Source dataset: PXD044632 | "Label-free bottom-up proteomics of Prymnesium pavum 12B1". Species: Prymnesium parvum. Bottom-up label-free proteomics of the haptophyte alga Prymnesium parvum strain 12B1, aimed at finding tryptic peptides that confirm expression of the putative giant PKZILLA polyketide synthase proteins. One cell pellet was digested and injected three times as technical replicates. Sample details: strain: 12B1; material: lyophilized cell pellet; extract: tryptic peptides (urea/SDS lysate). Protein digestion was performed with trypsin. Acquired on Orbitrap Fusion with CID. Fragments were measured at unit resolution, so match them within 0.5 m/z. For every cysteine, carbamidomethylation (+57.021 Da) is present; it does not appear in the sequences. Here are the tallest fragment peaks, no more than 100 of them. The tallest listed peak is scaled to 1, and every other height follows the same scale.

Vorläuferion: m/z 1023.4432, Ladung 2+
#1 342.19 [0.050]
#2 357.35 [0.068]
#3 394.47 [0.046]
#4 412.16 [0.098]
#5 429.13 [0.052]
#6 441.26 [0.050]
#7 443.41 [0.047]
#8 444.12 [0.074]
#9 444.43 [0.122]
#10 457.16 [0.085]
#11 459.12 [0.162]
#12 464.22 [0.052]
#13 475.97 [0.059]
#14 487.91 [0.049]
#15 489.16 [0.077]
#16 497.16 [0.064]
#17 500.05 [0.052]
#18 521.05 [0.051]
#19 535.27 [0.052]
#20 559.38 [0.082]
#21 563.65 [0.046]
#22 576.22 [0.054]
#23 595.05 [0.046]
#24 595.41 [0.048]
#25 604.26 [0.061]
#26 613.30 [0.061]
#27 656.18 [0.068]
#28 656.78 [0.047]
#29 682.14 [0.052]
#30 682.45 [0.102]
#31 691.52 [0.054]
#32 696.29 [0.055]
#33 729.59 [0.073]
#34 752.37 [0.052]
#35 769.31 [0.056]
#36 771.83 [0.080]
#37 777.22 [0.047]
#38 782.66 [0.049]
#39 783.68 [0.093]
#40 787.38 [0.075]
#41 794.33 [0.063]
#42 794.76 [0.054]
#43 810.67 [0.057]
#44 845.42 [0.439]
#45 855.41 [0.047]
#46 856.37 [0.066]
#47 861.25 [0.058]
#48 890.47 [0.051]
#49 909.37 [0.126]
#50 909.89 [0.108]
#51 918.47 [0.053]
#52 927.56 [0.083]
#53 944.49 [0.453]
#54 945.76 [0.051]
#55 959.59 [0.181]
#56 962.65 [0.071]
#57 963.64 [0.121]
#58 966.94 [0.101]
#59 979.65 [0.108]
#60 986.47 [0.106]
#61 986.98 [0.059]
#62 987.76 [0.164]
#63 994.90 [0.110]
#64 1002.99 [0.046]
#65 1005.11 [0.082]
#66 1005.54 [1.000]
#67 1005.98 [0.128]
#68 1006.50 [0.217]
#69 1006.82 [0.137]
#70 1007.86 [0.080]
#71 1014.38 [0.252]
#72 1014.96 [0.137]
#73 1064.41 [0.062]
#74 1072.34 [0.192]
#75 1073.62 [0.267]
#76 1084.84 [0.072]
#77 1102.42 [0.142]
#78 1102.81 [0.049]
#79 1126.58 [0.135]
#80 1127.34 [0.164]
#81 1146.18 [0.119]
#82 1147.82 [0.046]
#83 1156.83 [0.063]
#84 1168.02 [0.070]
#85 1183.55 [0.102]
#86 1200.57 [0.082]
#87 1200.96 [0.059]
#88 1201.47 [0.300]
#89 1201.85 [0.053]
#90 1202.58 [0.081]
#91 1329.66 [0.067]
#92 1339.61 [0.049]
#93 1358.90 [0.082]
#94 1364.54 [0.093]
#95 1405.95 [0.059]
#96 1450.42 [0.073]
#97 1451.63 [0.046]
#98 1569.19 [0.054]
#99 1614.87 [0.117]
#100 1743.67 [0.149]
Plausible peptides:
#1 (ac)-ADDDEEEKKVYSYEGAR	almost certain, 99%
Modifications: acetylation on the N-terminus; Molecular formula: C86H128N22O36; Theoretical neutral mass: 2044.8862 Da; Precursor mass error: -7.0 ppm; Intensity explained: 26%; Bonds covered: 10 of 16; From protein: Uncharacterized protein (AB1Y20_018008, A0AB34JPP1); Observed mass: 2044.872 Da
Fragment ions: {"459.12": "b4", "595.41": "y5", "794.33": "y13++", "845.42": "y7", "909.37": "y15++", "944.49": "y8", "966.94": "y16++", "1014.38": "precursor-H2O++", "1102.42": "b9", "1183.55": "y10-NH3 or b10-H2O", "1200.57": "y10", "1201.47": "b10", "1329.66": "y11", "1364.54": "b11", "1451.63": "b12", "1743.67": "b14"}